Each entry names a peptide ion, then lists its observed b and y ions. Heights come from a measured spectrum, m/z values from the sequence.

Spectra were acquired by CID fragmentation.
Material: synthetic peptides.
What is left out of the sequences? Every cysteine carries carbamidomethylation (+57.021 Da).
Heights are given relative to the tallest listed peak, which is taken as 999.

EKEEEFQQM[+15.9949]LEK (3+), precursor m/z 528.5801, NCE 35
* [147.1128, 1] y_1+
* [194.0974, 2] b_3++
* [195.1234, 12] y_3++
* [258.1448, 70] b_2+
* [276.1554, 271] y_2+
* [332.6703, 119] y_5++
* [389.2395, 166] y_3+
* [396.6742, 416] b_6++
* [396.6996, 416] y_6++
* [460.7034, 123] b_7++
* [470.2339, 290] y_7++
* [534.7551, 28] y_8++
* [536.2748, 221] y_4+
* [598.2504, 70] b_9++
* [599.2764, 40] y_9++
* [645.2726, 204] b_5+
* [654.7925, 122] b_10++
* [663.7977, 62] y_10++
* [664.3334, 999] y_5+
* [719.3138, 423] b_11++
* [727.8452, 16] y_11++
* [792.3410, 396] b_6+
* [792.3920, 396] y_6+
* [920.3996, 25] b_7+
* [939.4604, 21] y_7+
* [1048.4581, 3] b_8+
* [1068.5031, 1] y_8+

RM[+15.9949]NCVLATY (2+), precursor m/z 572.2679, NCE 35
* [182.0812, 321] y_1+
* [283.1288, 111] y_2+
* [304.1438, 9] b_2+
* [339.1465, 11] b_5++
* [354.1660, 33] y_3+
* [395.6886, 22] b_6++
* [418.1867, 60] b_3+
* [431.2071, 95] b_7++
* [467.2500, 246] y_4+
* [481.7310, 999] b_8++
* [566.3184, 6] y_5+
* [578.2173, 9] b_4+
* [677.2858, 47] b_5+
* [726.3491, 139] y_6+
* [790.3698, 95] b_6+
* [840.3920, 9] y_7+
* [861.4070, 158] b_7+
* [962.4547, 334] b_8+
* [987.4274, 3] y_8+

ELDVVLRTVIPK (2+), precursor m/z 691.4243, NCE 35
* [243.1339, 6] b_2+
* [244.1656, 276] y_2+
* [357.2371, 42] y_6++
* [357.2496, 42] y_3+
* [358.1609, 15] b_3+
* [413.2451, 2] b_7++
* [456.3181, 8] y_4+
* [457.2293, 18] b_4+
* [463.3133, 11] y_8++
* [463.7689, 11] b_8++
* [512.8475, 98] y_9++
* [513.3031, 58] b_9++
* [556.2977, 18] b_5+
* [557.3657, 15] y_5+
* [569.8452, 12] b_10++
* [570.3610, 40] y_10++
* [618.3715, 7] b_11++
* [626.9030, 64] y_11++
* [669.3818, 24] b_6+
* [713.4669, 39] y_6+
* [825.4828, 28] b_7+
* [826.5509, 77] y_7+
* [925.6193, 72] y_8+
* [926.5306, 47] b_8+
* [1024.6877, 17] y_9+
* [1025.5990, 143] b_9+
* [1138.6830, 999] b_10+
* [1139.7147, 508] y_10+
* [1235.7358, 4] b_11+

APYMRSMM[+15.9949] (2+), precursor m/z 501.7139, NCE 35
* [166.0532, 259] y_1+
* [169.0972, 50] b_2+
* [297.0937, 36] y_2+
* [310.1547, 7] b_5++
* [332.1605, 60] b_3+
* [336.1373, 9] y_5++
* [384.1258, 33] y_3+
* [417.6690, 291] y_6++
* [419.1909, 452] b_7++
* [463.2010, 37] b_4+
* [466.1954, 999] y_7++
* [540.2269, 113] y_4+
* [619.3021, 60] b_5+
* [671.2673, 173] y_5+
* [706.3341, 26] b_6+
* [834.3307, 316] y_6+
* [837.3746, 629] b_7+
* [931.3834, 13] y_7+

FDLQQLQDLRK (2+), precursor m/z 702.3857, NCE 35
* [263.1026, 36] b_2+
* [303.2139, 49] y_2+
* [330.1954, 5] y_5++
* [376.1867, 51] b_3+
* [416.2980, 256] y_3+
* [450.7667, 23] y_7++
* [504.2453, 52] b_4+
* [514.7960, 66] y_8++
* [531.3250, 172] y_4+
* [571.3380, 999] y_9++
* [628.8515, 41] y_10++
* [629.3329, 62] b_10++
* [632.3038, 63] b_5+
* [659.3835, 205] y_5+
* [745.3879, 53] b_6+
* [772.4676, 252] y_6+
* [873.4465, 44] b_7+
* [900.5261, 258] y_7+
* [988.4734, 68] b_8+
* [1028.5847, 73] y_8+
* [1101.5575, 25] b_9+
* [1141.6688, 8] y_9+
* [1256.6957, 14] y_10+
* [1257.6586, 60] b_10+

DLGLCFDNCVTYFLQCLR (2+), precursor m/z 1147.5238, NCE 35
* [448.2337, 300] y_3+
* [576.2922, 675] y_4+
* [600.3157, 55] y_9++
* [680.3311, 27] y_10++
* [689.3763, 510] y_5+
* [706.3229, 209] b_6+
* [821.3498, 105] b_7+
* [836.4447, 999] y_6+
* [868.4001, 27] y_13++
* [935.3928, 144] b_8+
* [948.4155, 157] y_14++
* [999.5081, 665] y_7+
* [1033.4683, 114] y_16++
* [1095.4233, 59] b_9+
* [1100.5558, 584] y_8+
* [1194.4918, 28] b_10+
* [1199.6241, 95] y_9+
* [1295.5394, 37] b_11+
* [1359.6548, 192] y_10+
* [1458.6028, 81] b_12+
* [1473.6978, 197] y_11+
* [1588.7246, 153] y_12+
* [1605.6713, 127] b_13+
* [1718.7552, 53] b_14+
* [1735.7931, 63] y_13+
* [1846.8138, 71] b_15+
* [1895.8237, 37] y_14+

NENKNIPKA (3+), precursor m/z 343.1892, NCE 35
* [158.1050, 27] y_3++
* [214.6470, 18] y_4++
* [218.1499, 12] y_2+
* [243.6190, 26] b_4++
* [244.0928, 69] b_2+
* [300.6404, 40] b_5++
* [315.2027, 999] y_3+
* [335.7159, 75] y_6++
* [357.1825, 184] b_6++
* [358.1357, 12] b_3+
* [392.7374, 235] y_7++
* [405.7089, 9] b_7++
* [428.2867, 60] y_4+
* [457.2587, 80] y_8++
* [469.7563, 62] b_8++
* [486.2307, 36] b_4+
* [600.2736, 237] b_5+
* [713.3577, 5] b_6+

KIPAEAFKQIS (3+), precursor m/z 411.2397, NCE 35
* [170.1232, 1] b_3++
* [205.6417, 1] b_4++
* [219.1339, 14] y_2+
* [238.1474, 4] y_4++
* [242.1863, 24] b_2+
* [270.1630, 24] b_5++
* [305.6816, 45] b_6++
* [311.6816, 72] y_5++
* [339.2391, 17] b_3+
* [347.1925, 102] y_3+
* [347.2001, 102] y_6++
* [379.2158, 43] b_7++
* [410.2762, 1] b_4+
* [411.7214, 1] y_7++
* [443.2633, 10] b_8++
* [447.2400, 4] y_8++
* [475.2875, 64] y_4+
* [495.7664, 12] y_9++
* [507.2926, 179] b_9++
* [539.3188, 90] b_5+
* [552.3084, 11] y_10++
* [563.8346, 999] b_10++
* [610.3559, 56] b_6+
* [622.3559, 74] y_5+
* [693.3930, 44] y_6+
* [757.4243, 19] b_7+
* [822.4356, 1] y_7+
* [885.5193, 48] b_8+
* [893.4727, 1] y_8+
* [1013.5778, 1] b_9+

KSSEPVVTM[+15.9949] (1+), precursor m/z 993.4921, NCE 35
* [303.1663, 3] b_3+
* [366.1693, 55] y_3+
* [432.2089, 89] b_4+
* [465.2378, 14] y_4+
* [529.2617, 13] b_5+
* [562.2905, 734] y_5+
* [628.3301, 340] b_6+
* [691.3331, 57] y_6+
* [727.3985, 999] b_7+
* [778.3651, 55] y_7+
* [828.4462, 725] b_8+
* [865.3972, 98] y_8+

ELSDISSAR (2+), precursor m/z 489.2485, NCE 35
* [175.1190, 28] y_1+
* [243.1339, 39] b_2+
* [246.1561, 179] y_2+
* [267.1557, 3] y_5++
* [324.6692, 3] y_6++
* [330.1660, 7] b_3+
* [333.1881, 266] y_3+
* [368.1852, 93] y_7++
* [420.2201, 999] y_4+
* [424.7273, 13] y_8++
* [445.1929, 38] b_4+
* [533.3042, 199] y_5+
* [558.2770, 54] b_5+
* [645.3090, 30] b_6+
* [648.3311, 71] y_6+
* [732.3410, 9] b_7+
* [735.3632, 185] y_7+
* [803.3781, 5] b_8+
* [848.4472, 2] y_8+

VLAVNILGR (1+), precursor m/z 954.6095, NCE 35
* [284.1969, 69] b_3+
* [345.2245, 137] y_3+
* [383.2653, 116] b_4+
* [458.3085, 215] y_4+
* [497.3082, 370] b_5+
* [572.3515, 196] y_5+
* [610.3923, 999] b_6+
* [671.4199, 270] y_6+
* [723.4763, 426] b_7+
* [742.4570, 686] y_7+
* [780.4978, 207] b_8+
* [855.5411, 151] y_8+

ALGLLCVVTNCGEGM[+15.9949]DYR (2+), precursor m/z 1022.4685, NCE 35
* [338.1823, 234] y_2+
* [355.2340, 64] b_4+
* [453.2092, 135] y_3+
* [468.3181, 104] b_5+
* [600.2446, 98] y_4+
* [628.3487, 102] b_6+
* [657.2661, 508] y_5+
* [659.2635, 25] y_11++
* [727.4171, 283] b_7+
* [786.3087, 111] y_6+
* [788.8130, 9] y_13++
* [826.4855, 525] b_8+
* [843.3301, 489] y_7+
* [845.3551, 195] y_14++
* [901.8972, 25] y_15++
* [927.5332, 198] b_9+
* [930.4079, 162] y_16++
* [1003.3608, 469] y_8+
* [1041.5762, 130] b_10+
* [1117.4037, 495] y_9+
* [1201.6068, 316] b_11+
* [1218.4514, 999] y_10+
* [1258.6283, 50] b_12+
* [1317.5198, 603] y_11+
* [1387.6708, 239] b_13+
* [1416.5883, 165] y_12+
* [1444.6923, 57] b_14+
* [1576.6189, 227] y_13+
* [1591.7277, 86] b_15+
* [1689.7029, 83] y_14+
* [1706.7546, 94] b_16+
* [1802.7870, 4] y_15+
* [1869.8180, 59] b_17+

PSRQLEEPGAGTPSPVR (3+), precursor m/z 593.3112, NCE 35
* [171.1002, 2] b_3++
* [175.1190, 11] y_1+
* [185.0921, 10] b_2+
* [186.1237, 3] y_3++
* [235.1295, 5] b_4++
* [274.1874, 7] y_2+
* [278.1661, 93] y_5++
* [291.6715, 12] b_5++
* [328.6899, 23] y_6++
* [341.1932, 14] b_3+
* [356.1928, 45] b_6++
* [357.2007, 14] y_7++
* [371.2401, 66] y_3+
* [420.7141, 163] b_7++
* [421.2299, 40] y_9++
* [458.2722, 59] y_4+
* [469.2405, 92] b_8++
* [469.2518, 92] b_4+
* [469.7563, 643] y_10++
* [497.7513, 151] b_9++
* [533.2698, 595] b_10++
* [534.2776, 96] y_11++
* [555.3250, 999] y_5+
* [561.7805, 267] b_11++
* [598.7990, 36] y_12++
* [612.3044, 733] b_12++
* [655.3409, 19] y_13++
* [656.3726, 100] y_6+
* [660.8307, 23] b_13++
* [704.3468, 26] b_14++
* [711.3784, 173] b_6+
* [713.3940, 368] y_7+
* [719.3702, 25] y_14++
* [784.4312, 68] y_8+
* [797.4208, 44] y_15++
* [802.4073, 22] b_16++
* [840.4210, 689] b_7+
* [841.4526, 293] y_9+
* [937.4738, 7] b_8+
* [938.5054, 68] y_10+
* [994.4952, 28] b_9+
* [1065.5323, 34] b_10+
* [1067.5480, 9] y_11+
* [1122.5538, 16] b_11+
* [1196.5906, 2] y_12+
* [1223.6014, 40] b_12+

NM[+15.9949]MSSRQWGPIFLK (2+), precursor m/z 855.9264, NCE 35
* [260.1969, 82] y_2+
* [262.0856, 85] b_2+
* [393.1261, 77] b_3+
* [407.2653, 619] y_3+
* [426.1786, 117] b_7++
* [480.1581, 119] b_4+
* [519.2182, 49] b_8++
* [520.3494, 105] y_4+
* [567.1901, 131] b_5+
* [596.2553, 675] b_10++
* [616.3510, 95] y_10++
* [617.4021, 651] y_5+
* [652.7974, 368] b_11++
* [674.4236, 753] y_6+
* [723.2913, 370] b_6+
* [725.3872, 395] y_12++
* [726.3315, 806] b_12++
* [860.5029, 98] y_7+
* [988.5615, 141] y_8+
* [1037.4292, 998] b_8+
* [1094.4506, 834] b_9+
* [1144.6626, 63] y_9+
* [1191.5034, 73] b_10+
* [1231.6946, 173] y_10+
* [1304.5874, 999] b_11+
* [1318.7267, 198] y_11+
* [1449.7671, 80] y_12+
* [1451.6559, 579] b_12+
* [1564.7399, 382] b_13+